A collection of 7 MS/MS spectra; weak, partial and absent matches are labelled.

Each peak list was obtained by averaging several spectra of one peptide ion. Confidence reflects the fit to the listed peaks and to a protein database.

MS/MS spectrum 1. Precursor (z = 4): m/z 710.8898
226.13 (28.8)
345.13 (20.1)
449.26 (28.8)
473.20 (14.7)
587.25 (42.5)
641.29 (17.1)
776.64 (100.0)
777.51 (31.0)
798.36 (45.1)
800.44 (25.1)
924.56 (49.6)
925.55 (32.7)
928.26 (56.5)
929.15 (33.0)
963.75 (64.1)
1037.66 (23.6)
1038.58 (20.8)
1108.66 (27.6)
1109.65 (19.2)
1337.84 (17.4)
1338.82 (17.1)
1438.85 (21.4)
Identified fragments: 924.56 (y(8)+); 1037.66 (y(9)+); 1108.66 (y(10)+); 1337.84 (y(12)+); 1438.85 (y(13)+); 776.64 (y(14)++); 928.26 (y(17)++); 963.75 (y(18)++); 345.13 (b(3)+); 473.20 (b(4)+); 587.25 (b(5)+); 226.13 (y(2)-H2O+); 641.29 (b(6)-NH3+); 798.36 (b(8)-H2O+); 925.55 (y(8)+ 13C); 1109.65 (y(10)+ 13C); 1338.82 (y(12)+ 13C)
Leading candidate: C(+57.02)ALQNAASVAGM(+15.99)VLTTQAIVVEKPKPK [high, 90%]
PTMs: carbamidomethylation on C1 and oxidation on M12 | Bonds covered: 11 of 26

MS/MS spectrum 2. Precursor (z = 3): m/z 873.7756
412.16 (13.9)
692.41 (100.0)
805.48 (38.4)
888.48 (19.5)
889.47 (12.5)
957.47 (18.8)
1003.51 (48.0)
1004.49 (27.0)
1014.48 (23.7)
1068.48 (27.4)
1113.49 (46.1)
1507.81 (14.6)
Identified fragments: 692.41 (y(6)+); 805.48 (y(7)+); 957.47 (b(8)+); 1014.48 (b(9)+); 1113.49 (b(10)+)
Leading candidate: DKEDILGWGVPNDIDM(+15.99)IALSFVR [low, 60%]

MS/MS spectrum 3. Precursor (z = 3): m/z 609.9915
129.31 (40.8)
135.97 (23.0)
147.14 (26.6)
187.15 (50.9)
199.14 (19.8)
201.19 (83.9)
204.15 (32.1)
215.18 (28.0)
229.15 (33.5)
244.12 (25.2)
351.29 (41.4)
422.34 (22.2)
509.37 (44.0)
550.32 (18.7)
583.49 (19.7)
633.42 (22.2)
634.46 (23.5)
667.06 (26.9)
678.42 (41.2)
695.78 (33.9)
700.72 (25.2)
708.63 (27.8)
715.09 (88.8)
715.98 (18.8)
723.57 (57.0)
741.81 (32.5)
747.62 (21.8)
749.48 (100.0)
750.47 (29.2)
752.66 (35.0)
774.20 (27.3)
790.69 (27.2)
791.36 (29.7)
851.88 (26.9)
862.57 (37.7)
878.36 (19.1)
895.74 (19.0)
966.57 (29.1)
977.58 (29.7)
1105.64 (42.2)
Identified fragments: 147.14 (y(1)+); 204.15 (y(2)+); 351.29 (y(3)+); 422.34 (y(4)+); 509.37 (y(5)+); 723.57 (y(7)+); 966.57 (y(9)+); 708.63 (y(13)++); 229.15 (b(2)+); 550.32 (b(5)+); 678.42 (b(6)+); 749.48 (b(7)+); 862.57 (b(8)+); 977.58 (b(9)+); 1105.64 (b(10)+); 187.15 (y(2)-NH3+); 201.19 (a(2)+); 750.47 (b(7)+ 13C)
Leading candidate: DLALHQAIDQITSAFGK [very high, 99%]
PTMs: none | Bonds covered: 13 of 16

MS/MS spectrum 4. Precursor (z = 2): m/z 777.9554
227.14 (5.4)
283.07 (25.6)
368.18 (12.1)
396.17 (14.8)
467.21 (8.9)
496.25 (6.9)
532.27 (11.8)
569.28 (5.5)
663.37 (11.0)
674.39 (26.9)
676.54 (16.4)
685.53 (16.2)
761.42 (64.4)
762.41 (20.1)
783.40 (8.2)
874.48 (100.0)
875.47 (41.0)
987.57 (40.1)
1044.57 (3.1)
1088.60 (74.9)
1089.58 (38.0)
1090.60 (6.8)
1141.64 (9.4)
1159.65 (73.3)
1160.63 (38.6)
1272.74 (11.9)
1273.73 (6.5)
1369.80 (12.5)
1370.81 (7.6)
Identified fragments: 532.27 (y(4)+); 674.39 (y(6)+); 761.42 (y(7)+); 874.48 (y(8)+); 987.57 (y(9)+); 1088.60 (y(10)+); 1159.65 (y(11)+); 1272.74 (y(12)+); 1369.80 (y(13)+); 685.53 (y(13)++); 283.07 (b(3)+); 396.17 (b(4)+); 467.21 (b(5)+); 1141.64 (y(11)-H2O+); 676.54 (y(13)-H2O++); 663.37 (b(7)-H2O+); 368.18 (a(4)+); 762.41 (y(7)+ 13C); 875.47 (y(8)+ 13C); 1089.58 (y(10)+ 13C); 1160.63 (y(11)+ 13C); 1273.73 (y(12)+ 13C); 1370.81 (y(13)+ 13C)
Leading candidate: ANPLATILSAAMLLR [very high, 99%]
PTMs: none | Bonds covered: 9 of 14

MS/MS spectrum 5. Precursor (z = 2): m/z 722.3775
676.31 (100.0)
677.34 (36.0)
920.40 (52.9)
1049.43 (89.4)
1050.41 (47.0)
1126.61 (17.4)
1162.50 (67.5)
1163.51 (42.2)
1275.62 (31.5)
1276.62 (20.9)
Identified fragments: 676.31 (y(6)+); 920.40 (y(8)+); 1049.43 (y(9)+); 1162.50 (y(10)+); 1275.62 (y(11)+); 677.34 (y(6)+ 13C); 1050.41 (y(9)+ 13C); 1163.51 (y(10)+ 13C); 1276.62 (y(11)+ 13C)
Leading candidate: APLLEEDGPAYIR [high, 90%]
PTMs: none | Bonds covered: 5 of 12

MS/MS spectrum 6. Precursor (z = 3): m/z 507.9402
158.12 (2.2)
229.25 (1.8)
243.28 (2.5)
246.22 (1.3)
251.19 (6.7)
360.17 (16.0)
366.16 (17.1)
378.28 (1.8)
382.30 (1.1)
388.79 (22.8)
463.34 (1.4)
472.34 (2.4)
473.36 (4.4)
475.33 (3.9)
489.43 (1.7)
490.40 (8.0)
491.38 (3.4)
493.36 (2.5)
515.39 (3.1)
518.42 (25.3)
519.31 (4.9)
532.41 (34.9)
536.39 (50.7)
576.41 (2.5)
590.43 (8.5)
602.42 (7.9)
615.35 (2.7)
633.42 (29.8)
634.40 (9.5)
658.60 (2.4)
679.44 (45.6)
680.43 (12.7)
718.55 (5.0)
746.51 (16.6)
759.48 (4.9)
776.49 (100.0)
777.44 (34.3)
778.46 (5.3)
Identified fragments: 532.41 (y(4)+); 679.44 (y(5)+); 776.49 (y(6)+); 388.79 (y(6)++); 536.39 (b(5)+); 633.42 (b(6)+); 746.51 (b(7)+); 158.12 (y(1)-NH3+); 515.39 (y(4)-NH3+); 759.48 (y(6)-NH3+); 518.42 (b(5)-H2O+); 615.35 (b(6)-H2O+); 519.31 (b(5)-H2O+ 13C); 634.40 (b(6)+ 13C); 680.43 (y(5)+ 13C); 777.44 (y(6)+ 13C)
Leading candidate: AVHLDPLPFDIER [high, 90%]
PTMs: none | Bonds covered: 5 of 12

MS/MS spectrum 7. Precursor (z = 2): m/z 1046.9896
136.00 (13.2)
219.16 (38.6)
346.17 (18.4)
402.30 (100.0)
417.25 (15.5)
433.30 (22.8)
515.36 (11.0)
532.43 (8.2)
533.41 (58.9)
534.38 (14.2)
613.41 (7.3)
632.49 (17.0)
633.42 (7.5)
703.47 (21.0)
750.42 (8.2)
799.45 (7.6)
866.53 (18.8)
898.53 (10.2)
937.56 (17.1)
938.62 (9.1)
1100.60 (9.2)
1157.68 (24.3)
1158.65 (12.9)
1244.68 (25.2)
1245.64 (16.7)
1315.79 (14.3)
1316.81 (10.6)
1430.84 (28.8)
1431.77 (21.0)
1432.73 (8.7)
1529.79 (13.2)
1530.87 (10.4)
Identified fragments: 402.30 (y(4)+); 533.41 (y(5)+); 632.49 (y(6)+); 703.47 (y(7)+); 866.53 (y(8)+); 937.56 (y(9)+); 1100.60 (y(10)+); 1157.68 (y(11)+); 1244.68 (y(12)+); 1315.79 (y(13)+); 1430.84 (y(14)+); 1529.79 (y(15)+); 219.16 (b(2)+); 433.30 (b(4)+); 515.36 (y(5)-H2O+); 750.42 (a(7)+); 136.00 (imm(Y)); 534.38 (y(5)+ 13C); 633.42 (y(6)+ 13C); 938.62 (y(9)+ 13C); 1158.65 (y(11)+ 13C); 1245.64 (y(12)+ 13C); 1316.81 (y(13)+ 13C); 1431.77 (y(14)+ 13C); 1530.87 (y(15)+ 13C)
Leading candidate: AFVDMVDASGYAYAVMPSAK [very high, 99%]
PTMs: none | Bonds covered: 14 of 19

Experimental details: The sample was sourced from Zea mays. Peptides were fragmented with HCD. Fragment m/z values are accurate only to about 0.5.